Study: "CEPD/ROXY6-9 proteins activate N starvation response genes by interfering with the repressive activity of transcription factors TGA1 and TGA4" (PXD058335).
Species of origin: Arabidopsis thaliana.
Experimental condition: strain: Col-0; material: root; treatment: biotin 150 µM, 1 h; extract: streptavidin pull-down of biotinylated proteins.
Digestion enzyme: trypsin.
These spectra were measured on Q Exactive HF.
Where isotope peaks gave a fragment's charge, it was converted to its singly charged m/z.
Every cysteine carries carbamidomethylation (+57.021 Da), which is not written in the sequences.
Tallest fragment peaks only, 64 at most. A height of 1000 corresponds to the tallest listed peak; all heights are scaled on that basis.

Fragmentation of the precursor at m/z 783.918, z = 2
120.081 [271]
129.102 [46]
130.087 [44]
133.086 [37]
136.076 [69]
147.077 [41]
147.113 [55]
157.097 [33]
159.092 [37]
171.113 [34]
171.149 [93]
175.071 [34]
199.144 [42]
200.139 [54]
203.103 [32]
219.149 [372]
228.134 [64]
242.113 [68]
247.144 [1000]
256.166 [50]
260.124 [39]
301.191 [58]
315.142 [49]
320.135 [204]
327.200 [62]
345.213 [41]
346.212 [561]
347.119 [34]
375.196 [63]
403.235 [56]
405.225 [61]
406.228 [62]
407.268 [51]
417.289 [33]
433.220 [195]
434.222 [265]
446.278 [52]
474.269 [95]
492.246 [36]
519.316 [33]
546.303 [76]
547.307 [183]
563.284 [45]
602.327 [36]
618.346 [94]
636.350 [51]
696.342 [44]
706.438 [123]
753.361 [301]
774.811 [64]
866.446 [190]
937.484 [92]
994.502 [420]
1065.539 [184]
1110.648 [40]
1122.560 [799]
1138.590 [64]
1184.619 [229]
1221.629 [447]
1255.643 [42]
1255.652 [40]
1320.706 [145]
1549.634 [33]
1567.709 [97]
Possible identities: {"VFVVGAGALGCEFLK": 0.99}
Matched intensity: 65% | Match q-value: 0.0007 | Observed mass: 1565.821 Da | Order not fixed by the main ion series: V1-F2, C11-E12, F13-L14
Interpreted peaks:
120.081 [271] "imm F"
129.102 [46] "y1-H2O"
130.087 [44] "y1-NH3"
133.086 [37] "?"
136.076 [69] "?"
147.077 [41] "?"
147.113 [55] "y1"
157.097 [33] "internal VG"
159.092 [37] "?"
171.113 [34] "internal LG"
171.149 [93] "internal VV-CO"
175.071 [34] "?"
199.144 [42] "internal VV"
200.139 [54] "?"
203.103 [32] "?"
219.149 [372] "a2"
228.134 [64] "internal VGA"
242.113 [68] "?"
247.144 [1000] "b2"
256.166 [50] "internal VVG"
260.124 [39] "?"
301.191 [58] "?"
315.142 [49] "?"
320.135 [204] "?"
327.200 [62] "internal VVGA"
345.213 [41] "?"
346.212 [561] "b3"
347.119 [34] "?"
375.196 [63] "?"
403.235 [56] "internal FVVG"
405.225 [61] "?"
406.228 [62] "?"
407.268 [51] "y3"
417.289 [33] "?"
433.220 [195] "?"
434.222 [265] "?"
446.278 [52] "?"
474.269 [95] "?"
492.246 [36] "?"
519.316 [33] "?"
546.303 [76] "?"
547.307 [183] "?"
563.284 [45] "?"
602.327 [36] "?"
618.346 [94] "?"
636.350 [51] "?"
696.342 [44] "y5"
706.438 [123] "?"
753.361 [301] "y6"
774.811 [64] "?"
866.446 [190] "y7"
937.484 [92] "y8"
994.502 [420] "y9"
1065.539 [184] "y10"
1110.648 [40] "?"
1122.560 [799] "y11"
1138.590 [64] "?"
1184.619 [229] "?"
1221.629 [447] "y12"
1255.643 [42] "?"
1255.652 [40] "?"
1320.706 [145] "y13"
1549.634 [33] "?"
1567.709 [97] "?"